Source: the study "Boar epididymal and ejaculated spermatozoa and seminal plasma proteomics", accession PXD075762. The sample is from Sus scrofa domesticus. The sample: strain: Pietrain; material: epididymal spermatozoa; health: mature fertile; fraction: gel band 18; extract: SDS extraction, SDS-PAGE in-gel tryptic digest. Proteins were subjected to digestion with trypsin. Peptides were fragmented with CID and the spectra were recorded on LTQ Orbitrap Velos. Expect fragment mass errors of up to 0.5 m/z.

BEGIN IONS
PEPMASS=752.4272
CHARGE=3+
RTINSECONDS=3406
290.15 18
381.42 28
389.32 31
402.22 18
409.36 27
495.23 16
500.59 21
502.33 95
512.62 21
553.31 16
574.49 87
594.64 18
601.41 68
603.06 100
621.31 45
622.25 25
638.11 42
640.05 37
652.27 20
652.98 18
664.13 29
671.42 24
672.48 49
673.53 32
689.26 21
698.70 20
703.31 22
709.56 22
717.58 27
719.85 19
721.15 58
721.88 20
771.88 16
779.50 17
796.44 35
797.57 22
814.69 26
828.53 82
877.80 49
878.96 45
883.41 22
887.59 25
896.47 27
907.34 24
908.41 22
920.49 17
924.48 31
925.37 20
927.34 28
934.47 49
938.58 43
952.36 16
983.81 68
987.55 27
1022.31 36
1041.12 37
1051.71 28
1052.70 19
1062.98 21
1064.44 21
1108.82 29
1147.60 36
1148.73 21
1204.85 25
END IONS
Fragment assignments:
y(2): 290.15
y(3): 389.32
y(4): 502.33
y(5): 601.41
y(6): 672.48
y(8): 887.59
y(10): 1147.60
y(10)++: 574.49
y(11)++: 603.06
y(16)++: 814.69
y(19)+++: 652.98
y(20)++: 1022.31
b(8): 796.44
b(10): 938.58
b(11): 1051.71
b(12): 1108.82
b(18)++: 877.80
b(19)++: 934.47
b(20)++: 983.81
b(21)++: 1041.12
b(8) 13C: 797.57
b(11) 13C: 1052.70
y(10) 13C: 1148.73
ID: VISTVKAPAAIGPYSQAVLVDR
Reliability: confident, 99%
Not ruled out: none in contention
Theoretical neutral mass: 2254.2685 Da
Share of listed intensity explained: 48%
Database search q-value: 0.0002
Source protein: 2-iminobutanoate/2-iminopropanoate deaminase (RIDA, A0A8D0NPR8)
Neutral mass: 2254.260 Da
Order not shown by the fragments: V1-I2, T4-K6, A7-P8, P13-Y14, S15-Q16